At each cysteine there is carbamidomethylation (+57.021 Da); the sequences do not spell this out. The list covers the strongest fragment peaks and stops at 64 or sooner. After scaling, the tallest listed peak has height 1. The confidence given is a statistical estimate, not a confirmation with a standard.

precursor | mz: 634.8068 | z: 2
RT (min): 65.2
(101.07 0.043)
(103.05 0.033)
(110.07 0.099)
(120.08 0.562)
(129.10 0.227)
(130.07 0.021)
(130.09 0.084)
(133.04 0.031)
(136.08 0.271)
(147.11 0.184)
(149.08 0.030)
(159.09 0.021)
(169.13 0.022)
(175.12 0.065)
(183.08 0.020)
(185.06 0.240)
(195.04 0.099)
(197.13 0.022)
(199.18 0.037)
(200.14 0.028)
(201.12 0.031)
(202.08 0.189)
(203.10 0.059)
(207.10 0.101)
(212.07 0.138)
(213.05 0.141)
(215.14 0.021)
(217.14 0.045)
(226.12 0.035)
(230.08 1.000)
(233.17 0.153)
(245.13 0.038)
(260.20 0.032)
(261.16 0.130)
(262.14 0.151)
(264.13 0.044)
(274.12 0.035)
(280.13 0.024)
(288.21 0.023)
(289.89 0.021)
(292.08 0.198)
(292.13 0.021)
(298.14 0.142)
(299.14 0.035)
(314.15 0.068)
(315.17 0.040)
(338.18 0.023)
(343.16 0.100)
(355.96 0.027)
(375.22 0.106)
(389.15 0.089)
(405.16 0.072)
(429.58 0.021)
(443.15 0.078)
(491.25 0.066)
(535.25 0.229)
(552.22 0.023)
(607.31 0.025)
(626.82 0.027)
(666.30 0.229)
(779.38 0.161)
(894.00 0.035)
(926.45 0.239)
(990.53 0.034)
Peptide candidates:
  DNIFIMCLDK - confident
Monoisotopic mass: 1267.5941 Da | Error: +3.9 ppm | Backbone bonds with an ion: 8 of 9 | Observed mass: 1267.599 Da
Fragment matches:
  147.11 y1+ +K
  262.14 y2+ +D
  375.22 y3+ +L
  535.25 y4+ +C
  666.30 y5+ +M
  779.38 y6+ +I
  926.45 y7+ +F
  230.08 b2+ +DN
  343.16 b3+ +I
  129.10 y1-H2O+
  130.09 y1-NH3+
  212.07 b2-H2O+
  213.05 b2-NH3+
  202.08 a2+
  315.17 a3+
  217.14 internal IM-CO
  233.17 internal IF-CO
  245.13 internal IM
  261.16 internal IF
  274.12 internal CL
  292.08 internal MC
  389.15 internal CLD
  405.16 internal IMC
  120.08 imm(F)
  133.04 imm(C(cam))

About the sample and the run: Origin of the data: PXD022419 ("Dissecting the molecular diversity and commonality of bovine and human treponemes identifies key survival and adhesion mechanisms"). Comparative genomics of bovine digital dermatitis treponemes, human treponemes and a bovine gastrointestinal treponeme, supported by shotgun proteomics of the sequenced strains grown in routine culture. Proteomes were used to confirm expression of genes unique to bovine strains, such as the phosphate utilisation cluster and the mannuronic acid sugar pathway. Conditions of this sample: material: cell pellet. Protein cleavage by trypsin. Which instrument? Q Exactive.